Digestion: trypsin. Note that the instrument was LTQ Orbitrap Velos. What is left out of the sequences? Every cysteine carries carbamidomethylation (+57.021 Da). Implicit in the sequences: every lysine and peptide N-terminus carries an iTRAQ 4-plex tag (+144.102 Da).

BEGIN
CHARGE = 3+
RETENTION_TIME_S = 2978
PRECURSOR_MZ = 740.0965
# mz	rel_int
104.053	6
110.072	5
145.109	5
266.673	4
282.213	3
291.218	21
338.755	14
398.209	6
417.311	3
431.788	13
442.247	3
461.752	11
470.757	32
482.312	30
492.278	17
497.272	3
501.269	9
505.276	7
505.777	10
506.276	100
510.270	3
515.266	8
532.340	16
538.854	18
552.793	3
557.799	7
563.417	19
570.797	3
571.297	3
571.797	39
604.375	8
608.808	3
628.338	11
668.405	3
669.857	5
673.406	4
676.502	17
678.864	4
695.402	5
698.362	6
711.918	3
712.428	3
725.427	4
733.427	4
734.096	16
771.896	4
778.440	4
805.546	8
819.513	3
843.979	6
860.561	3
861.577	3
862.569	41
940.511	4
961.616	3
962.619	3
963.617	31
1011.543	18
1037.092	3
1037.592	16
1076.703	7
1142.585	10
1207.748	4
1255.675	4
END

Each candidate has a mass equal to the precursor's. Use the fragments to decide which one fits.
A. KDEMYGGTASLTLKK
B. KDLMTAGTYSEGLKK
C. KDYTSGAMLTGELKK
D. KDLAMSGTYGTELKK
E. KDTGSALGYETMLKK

Candidate C, KDYTSGAMLTGELKK.

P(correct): 99%
Ion assignments:
- y1, 291.218
- y2, 563.417
- y2^2+, 282.213
- y3, 676.502
- y3^2+, 338.755
- y4, 805.546
- y5, 862.569
- y5^2+, 431.788
- y6, 963.617
- y6^2+, 482.312
- y7, 1076.703
- y7^2+, 538.854
- y8, 1207.748
- y8^2+, 604.375
- y10^2+, 668.405
- y11^2+, 711.918
- y13^2+, 843.979
- b1, 417.311
- b2, 532.340
- b2^2+, 266.673
- b3, 695.402
- b5^2+, 442.247
- b6, 940.511
- b6^2+, 470.757
- b7, 1011.543
- b7^2+, 506.276
- b8, 1142.585
- b8^2+, 571.797
- b9, 1255.675
- b9^2+, 628.338
- b10^2+, 678.864
- b12^2+, 771.896
- b4-H2O, 778.440
- b6-H2O^2+, 461.752
- b7-H2O^2+, 497.272
- b10-H2O^2+, 669.857
- b11-H2O^2+, 698.362
- parent-H2O^3+, 734.096
- imm(M), 104.053
- cleaved tag, 145.109
- y11^2+ M+1, 712.428